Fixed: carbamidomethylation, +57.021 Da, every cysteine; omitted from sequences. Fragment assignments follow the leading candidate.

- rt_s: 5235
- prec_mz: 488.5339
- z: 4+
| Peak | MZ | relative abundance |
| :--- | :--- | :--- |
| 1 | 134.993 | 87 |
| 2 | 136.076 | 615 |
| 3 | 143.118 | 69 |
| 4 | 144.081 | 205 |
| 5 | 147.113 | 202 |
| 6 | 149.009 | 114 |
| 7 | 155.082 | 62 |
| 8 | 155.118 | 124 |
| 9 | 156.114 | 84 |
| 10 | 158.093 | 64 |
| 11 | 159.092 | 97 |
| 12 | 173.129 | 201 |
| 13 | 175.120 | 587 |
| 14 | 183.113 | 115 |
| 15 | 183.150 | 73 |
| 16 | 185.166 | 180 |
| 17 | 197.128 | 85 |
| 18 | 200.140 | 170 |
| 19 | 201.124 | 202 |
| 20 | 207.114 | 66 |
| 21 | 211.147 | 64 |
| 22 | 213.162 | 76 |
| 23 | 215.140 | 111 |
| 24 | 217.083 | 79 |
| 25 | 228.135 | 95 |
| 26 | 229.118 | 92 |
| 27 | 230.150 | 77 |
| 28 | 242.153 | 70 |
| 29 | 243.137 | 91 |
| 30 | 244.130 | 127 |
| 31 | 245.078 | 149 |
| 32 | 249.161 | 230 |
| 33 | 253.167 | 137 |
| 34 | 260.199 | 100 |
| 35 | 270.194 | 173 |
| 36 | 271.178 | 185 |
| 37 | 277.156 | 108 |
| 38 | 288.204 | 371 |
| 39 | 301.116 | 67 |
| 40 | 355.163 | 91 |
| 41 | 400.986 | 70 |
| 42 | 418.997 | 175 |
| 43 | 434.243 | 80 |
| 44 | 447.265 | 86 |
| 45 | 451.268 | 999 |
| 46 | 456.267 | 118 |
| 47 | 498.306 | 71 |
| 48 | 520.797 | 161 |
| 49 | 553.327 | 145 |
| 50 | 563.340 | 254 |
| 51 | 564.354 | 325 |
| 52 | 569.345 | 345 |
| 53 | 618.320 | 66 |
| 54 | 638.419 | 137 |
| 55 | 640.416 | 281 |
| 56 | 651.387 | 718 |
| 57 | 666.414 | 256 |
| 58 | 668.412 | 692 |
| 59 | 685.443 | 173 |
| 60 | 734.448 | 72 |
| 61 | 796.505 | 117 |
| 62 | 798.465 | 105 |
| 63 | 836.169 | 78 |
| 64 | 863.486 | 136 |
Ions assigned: 175.120 (y1); 288.204 (y2); 451.268 (y3); 564.354 (y4); 651.387 (y5); 270.194 (b2); 498.306 (b4); 569.345 (b5); 668.412 (b6); 796.505 (b7); 456.267 (b8(2+)); 520.797 (b9(2+)); 158.093 (y1-NH3); 271.178 (y2-NH3); 253.167 (b2-NH3); 447.265 (b8-H2O(2+)); 640.416 (a6); 173.129 (internal SL-CO); 183.113 (internal SL-H2O); 201.124 (internal SL); 215.140 (internal EI-CO); 217.083 (internal DE-CO); 229.118 (internal DL); 243.137 (internal EI); 244.130 (internal KD); 245.078 (internal DE); 249.161 (internal LY-CO); 277.156 (internal LY); 136.076 (immonium Y)
Putative peptide: LRDLAVKDEIFSLYLR (confident, 99%)
Modified residues: none; Theoretical neutral mass: 1950.0938 Da; Share of listed intensity explained: 65%; Measured neutral mass: 1950.106 Da; Residues the ladder does not order: L1-R2, D3-L4, I10-F11
Further peaks fit a co-eluting peptide: LRPWLVNLVESASITKK, charge 4, m/z 489.29; its peaks: 147.113 (y1); 553.327 (b4); 666.414 (b5); 734.448 (y7); 863.486 (y8)

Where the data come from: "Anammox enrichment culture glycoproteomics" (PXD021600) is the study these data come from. Species listed for the study: Candidatus Kuenenia stuttgartensis and Candidatus Brocadia sapporoensis. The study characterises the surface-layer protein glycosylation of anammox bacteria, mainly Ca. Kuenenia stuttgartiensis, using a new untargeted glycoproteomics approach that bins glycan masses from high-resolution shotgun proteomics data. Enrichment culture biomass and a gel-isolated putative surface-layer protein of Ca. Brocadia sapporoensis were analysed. The sample: material: enrichment culture biomass. Digested with trypsin. Fragmentation: HCD; instrument: Q Exactive.